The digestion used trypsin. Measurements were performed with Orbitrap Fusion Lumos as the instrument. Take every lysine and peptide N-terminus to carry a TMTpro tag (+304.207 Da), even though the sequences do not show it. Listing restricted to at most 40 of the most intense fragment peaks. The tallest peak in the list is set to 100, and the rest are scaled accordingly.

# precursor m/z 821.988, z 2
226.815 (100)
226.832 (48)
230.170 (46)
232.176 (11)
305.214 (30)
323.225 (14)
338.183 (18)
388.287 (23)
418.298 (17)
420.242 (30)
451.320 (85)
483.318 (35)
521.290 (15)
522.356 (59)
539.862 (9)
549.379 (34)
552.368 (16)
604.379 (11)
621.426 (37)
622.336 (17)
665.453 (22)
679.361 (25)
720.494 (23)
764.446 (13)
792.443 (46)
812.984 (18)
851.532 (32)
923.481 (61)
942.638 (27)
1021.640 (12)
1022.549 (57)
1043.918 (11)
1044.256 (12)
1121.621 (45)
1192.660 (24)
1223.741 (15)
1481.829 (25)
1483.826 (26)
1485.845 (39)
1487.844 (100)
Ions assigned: 305.214 = intact tag | 420.242 = b1 | 451.320 = y1 | 521.290 = b2 | 522.356 = y2 | 621.426 = y3 | 622.336 = b3 | 679.361 = b4 | 720.494 = y4 | 764.446 = a5 | 792.443 = b5 | 812.984 = parent-H2O²⁺ | 851.532 = y5 | 923.481 = b6 | 1021.640 = y7 | 1022.549 = b7 | 1121.621 = b8 | 1192.660 = b9 | 1223.741 = y9
Proposed peptide: DTTGLMVVAK - secure, 99%
Monoisotopic mass: 1641.9621 Da
Share of listed intensity explained: 50%
Bonds covered: 9 of 9
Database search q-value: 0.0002
Observed mass: 1641.961 Da
Residues the ladder does not order: none